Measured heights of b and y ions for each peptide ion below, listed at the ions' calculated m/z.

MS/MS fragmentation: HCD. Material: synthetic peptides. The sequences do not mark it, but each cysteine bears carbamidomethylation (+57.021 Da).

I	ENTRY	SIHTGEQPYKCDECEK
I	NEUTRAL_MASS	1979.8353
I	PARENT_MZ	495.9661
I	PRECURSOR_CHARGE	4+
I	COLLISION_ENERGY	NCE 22
peak;peak_mz;Height %;annotation
1;313.151;5;b(6)++
2;338.182;1;b(3)+
3;377.180;19;b(7)++
4;410.171;18;y(9)+++
5;436.186;2;y(3)+
6;484.694;2;y(7)++
7;566.226;4;y(8)++
8;594.247;2;y(14)+++
9;614.752;100;y(9)++
10;625.294;11;b(6)+
11;678.782;2;y(10)++
12;753.353;5;b(7)+
13;840.286;1;y(6)+

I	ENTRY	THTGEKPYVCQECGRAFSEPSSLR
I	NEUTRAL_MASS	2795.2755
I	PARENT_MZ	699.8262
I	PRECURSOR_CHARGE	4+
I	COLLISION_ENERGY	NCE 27
peak;peak_mz;Height %;annotation
1;175.119;9;y(1)+
2;239.114;66;b(2)+
3;280.164;6;y(5)++
4;340.162;7;b(3)+
5;507.256;5;b(9)++
6;559.320;10;y(5)+
7;587.271;5;b(10)++
8;595.267;4;y(15)+++
9;651.301;6;b(11)++
10;683.830;12;y(12)++
11;688.362;5;y(6)+
12;714.995;9;y(18)+++
13;746.662;5;b(19)+++
14;748.352;11;y(13)++
15;757.693;6;y(19)+++
16;775.394;4;y(7)+
17;812.381;15;y(14)++
18;819.714;16;y(21)+++
19;853.397;100;y(22)+++
20;892.396;32;y(15)++
21;914.437;5;b(8)+
22;941.930;14;y(16)++
23;993.500;4;y(9)+
24;1023.462;5;y(17)++
25;1071.988;28;y(18)++

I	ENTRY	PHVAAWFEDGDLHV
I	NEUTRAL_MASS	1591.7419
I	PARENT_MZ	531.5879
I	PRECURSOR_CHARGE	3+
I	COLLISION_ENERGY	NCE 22
peak;peak_mz;Height %;annotation
1;118.086;11;y(1)+
2;235.119;4;b(2)+
3;255.145;11;y(2)+
4;328.156;5;y(6)++
5;331.674;26;b(6)++
6;334.187;5;b(3)+
7;368.229;11;y(3)+
8;392.677;12;y(7)++
9;405.208;25;b(7)++
10;466.211;35;y(8)++
11;469.730;30;b(8)++
12;476.262;35;b(5)+
13;483.256;4;y(4)+
14;527.243;19;b(9)++
15;540.278;36;y(5)+
16;559.251;11;y(9)++
17;655.305;90;y(6)+
18;662.341;100;b(6)+
19;784.347;75;y(7)+
20;809.409;37;b(7)+
21;931.416;14;y(8)+

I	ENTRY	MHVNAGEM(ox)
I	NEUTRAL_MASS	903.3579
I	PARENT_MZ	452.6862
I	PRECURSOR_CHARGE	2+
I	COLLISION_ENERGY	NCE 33
peak;peak_mz;Height %;annotation
1;166.053;100;y(1)+
2;269.107;90;b(2)+
3;277.131;2;b(5)++
4;295.096;3;y(2)+
5;305.642;2;b(6)++
6;352.117;2;y(3)+
7;368.175;41;b(3)+
8;423.154;2;y(4)+
9;482.218;15;b(4)+
10;553.255;14;b(5)+
11;610.277;20;b(6)+
12;636.266;2;y(6)+
13;739.319;13;b(7)+